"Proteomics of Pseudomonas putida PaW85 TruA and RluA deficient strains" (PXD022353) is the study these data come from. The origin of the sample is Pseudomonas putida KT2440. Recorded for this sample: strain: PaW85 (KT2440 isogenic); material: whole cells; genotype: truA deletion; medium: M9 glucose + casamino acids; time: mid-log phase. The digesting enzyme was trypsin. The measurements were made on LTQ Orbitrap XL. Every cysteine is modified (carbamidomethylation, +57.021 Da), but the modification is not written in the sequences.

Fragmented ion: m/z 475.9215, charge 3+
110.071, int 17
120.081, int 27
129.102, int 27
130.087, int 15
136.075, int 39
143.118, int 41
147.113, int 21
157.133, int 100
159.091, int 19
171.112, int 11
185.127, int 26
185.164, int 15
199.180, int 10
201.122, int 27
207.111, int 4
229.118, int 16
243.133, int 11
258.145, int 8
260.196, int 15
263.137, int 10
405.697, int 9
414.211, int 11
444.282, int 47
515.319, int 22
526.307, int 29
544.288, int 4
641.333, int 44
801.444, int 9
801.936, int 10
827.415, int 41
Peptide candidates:
#1 SGLEVIWN(deam)HITR (tentative, 60%)
#2 SGIEVIWN(deam)HITR (speculative, 20%)
Fragment annotation for the first candidate:
immonium H: 110.071
immonium W: 159.091
b3: 258.145
y6-NH3++: 405.697
y6++: 414.211
y4: 526.307
y5: 641.333
y6: 827.415